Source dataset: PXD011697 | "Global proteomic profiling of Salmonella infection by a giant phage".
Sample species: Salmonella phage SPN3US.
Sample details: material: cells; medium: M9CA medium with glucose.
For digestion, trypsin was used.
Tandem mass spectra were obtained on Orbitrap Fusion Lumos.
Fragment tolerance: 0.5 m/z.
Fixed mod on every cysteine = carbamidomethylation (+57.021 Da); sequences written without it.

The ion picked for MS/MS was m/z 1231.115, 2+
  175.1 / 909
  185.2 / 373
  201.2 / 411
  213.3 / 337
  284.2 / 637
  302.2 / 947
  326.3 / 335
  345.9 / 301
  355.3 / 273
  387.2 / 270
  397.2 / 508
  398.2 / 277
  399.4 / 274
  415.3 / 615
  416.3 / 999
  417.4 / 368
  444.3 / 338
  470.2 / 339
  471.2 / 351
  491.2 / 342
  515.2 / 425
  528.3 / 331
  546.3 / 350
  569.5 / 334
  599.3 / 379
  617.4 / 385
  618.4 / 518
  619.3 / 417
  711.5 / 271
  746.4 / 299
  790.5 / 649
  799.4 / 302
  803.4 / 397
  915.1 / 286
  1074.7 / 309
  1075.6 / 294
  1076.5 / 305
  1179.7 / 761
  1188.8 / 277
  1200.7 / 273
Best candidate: AETLMAQPFDAVIFHGDSDKLR
Confidence in the match: strong
Other candidates: none in contention
Calculated monoisotopic mass: 2460.2107 Da | Bonds covered: 10 of 21 | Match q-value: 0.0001
Fragment assignments:
  175.1 / 909 <y1>
  185.2 / 373 <?>
  201.2 / 411 <b2>
  213.3 / 337 <?>
  284.2 / 637 <b3-H2O>
  302.2 / 947 <b3>
  326.3 / 335 <?>
  345.9 / 301 <?>
  355.3 / 273 <?>
  387.2 / 270 <a4>
  397.2 / 508 <b4-H2O>
  398.2 / 277 <?>
  399.4 / 274 <?>
  415.3 / 615 <b4>
  416.3 / 999 <y3>
  417.4 / 368 <y3 M+1>
  444.3 / 338 <?>
  470.2 / 339 <?>
  471.2 / 351 <?>
  491.2 / 342 <?>
  515.2 / 425 <?>
  528.3 / 331 <b5-H2O>
  546.3 / 350 <b5>
  569.5 / 334 <?>
  599.3 / 379 <b6-H2O>
  617.4 / 385 <b6>
  618.4 / 518 <y5>
  619.3 / 417 <?>
  711.5 / 271 <?>
  746.4 / 299 <?>
  790.5 / 649 <y7>
  799.4 / 302 <?>
  803.4 / 397 <?>
  915.1 / 286 <?>
  1074.7 / 309 <y9>
  1075.6 / 294 <?>
  1076.5 / 305 <?>
  1179.7 / 761 <?>
  1188.8 / 277 <?>
  1200.7 / 273 <?>